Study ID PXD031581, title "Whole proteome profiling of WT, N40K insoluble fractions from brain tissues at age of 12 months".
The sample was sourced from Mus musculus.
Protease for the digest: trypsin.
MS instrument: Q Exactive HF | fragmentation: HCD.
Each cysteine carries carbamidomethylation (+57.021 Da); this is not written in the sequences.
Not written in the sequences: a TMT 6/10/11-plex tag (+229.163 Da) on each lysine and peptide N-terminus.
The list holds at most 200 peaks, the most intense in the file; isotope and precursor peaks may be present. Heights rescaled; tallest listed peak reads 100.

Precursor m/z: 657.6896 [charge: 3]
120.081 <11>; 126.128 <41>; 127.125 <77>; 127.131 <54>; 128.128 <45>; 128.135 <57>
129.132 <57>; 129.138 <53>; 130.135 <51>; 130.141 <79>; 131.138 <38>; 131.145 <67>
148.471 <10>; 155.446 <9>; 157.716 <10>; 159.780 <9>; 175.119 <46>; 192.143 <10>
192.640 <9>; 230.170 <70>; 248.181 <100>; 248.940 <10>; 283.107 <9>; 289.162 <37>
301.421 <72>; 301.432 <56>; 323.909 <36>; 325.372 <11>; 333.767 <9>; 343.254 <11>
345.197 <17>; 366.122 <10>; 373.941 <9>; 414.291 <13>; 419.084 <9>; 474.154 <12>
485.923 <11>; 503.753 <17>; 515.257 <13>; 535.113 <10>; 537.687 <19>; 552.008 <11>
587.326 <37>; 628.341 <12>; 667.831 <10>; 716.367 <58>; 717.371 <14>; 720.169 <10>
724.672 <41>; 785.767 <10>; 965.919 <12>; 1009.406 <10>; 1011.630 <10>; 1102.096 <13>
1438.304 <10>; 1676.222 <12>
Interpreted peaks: 175.119 [y1 +R] | 289.162 [y2 +N] | 515.257 [y4 +PE] | 628.341 [y5 +L] | 345.197 [b1 +D] | 587.326 [b3 +LE] | 716.367 [b4 +E] | 120.081 [imm F] | 230.170 [cleaved tag] | 126.128 [reporter] | 127.125 [reporter] | 127.131 [reporter] | 128.128 [reporter] | 128.135 [reporter] | 129.132 [reporter] | 129.138 [reporter] | 130.135 [reporter] | 130.141 [reporter] | 131.138 [reporter] | 131.145 [reporter] | 717.371 [b4 M+1]
Best candidate: DLEEPINFRLPENR, 99%
PTMs: only the fixed ones
Formula: C84[13C]4H140N23[15N]O27
Error: +2.3 ppm
Explained intensity: 60%
Cleavages seen: 7 of 13
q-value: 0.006
Protein's organism: Mus musculus
Precursor neutral mass: 1970.047 Da
Stretches of unproven order: L2-E3, P5-R9, P11-E12